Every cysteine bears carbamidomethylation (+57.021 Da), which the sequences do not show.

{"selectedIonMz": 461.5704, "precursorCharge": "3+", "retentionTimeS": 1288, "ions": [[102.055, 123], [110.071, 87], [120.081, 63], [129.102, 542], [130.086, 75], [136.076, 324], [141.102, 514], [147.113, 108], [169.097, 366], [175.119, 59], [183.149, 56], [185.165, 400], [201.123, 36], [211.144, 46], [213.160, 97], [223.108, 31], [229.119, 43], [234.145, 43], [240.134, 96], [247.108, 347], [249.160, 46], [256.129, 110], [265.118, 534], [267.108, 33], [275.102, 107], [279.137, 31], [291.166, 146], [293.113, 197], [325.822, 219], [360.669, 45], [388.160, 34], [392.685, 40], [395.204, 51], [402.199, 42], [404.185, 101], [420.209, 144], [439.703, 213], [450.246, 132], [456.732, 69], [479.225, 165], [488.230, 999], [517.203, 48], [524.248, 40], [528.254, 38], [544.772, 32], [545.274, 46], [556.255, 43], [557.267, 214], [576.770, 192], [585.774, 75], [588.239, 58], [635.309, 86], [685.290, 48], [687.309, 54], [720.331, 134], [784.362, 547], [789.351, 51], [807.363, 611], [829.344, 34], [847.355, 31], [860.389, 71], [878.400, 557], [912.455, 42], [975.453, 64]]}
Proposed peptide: LVEEKPYEGYR - 99%
Modifications: none
Mass error: +1.1 ppm
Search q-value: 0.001
Observed mass: 1381.689 Da
Cleavage: one end was not made by the enzyme
Interpreted peaks: y6+ at 784.362; a2+ at 185.165; immonium Y at 136.076; y9-H2O++ at 576.770; b5-H2O++ at 291.166; immonium E at 102.055; b2+ at 213.160; y10++ at 635.309; y9++ at 585.774; y7++ at 456.732; y1+ at 175.119; y5+ at 687.309; y3+ at 395.204; y7+ at 912.455; y6++ at 392.685; y4+ at 524.248

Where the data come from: The digestion used trypsin. Instrument used: Orbitrap Exploris 480. Fragmentation used: HCD.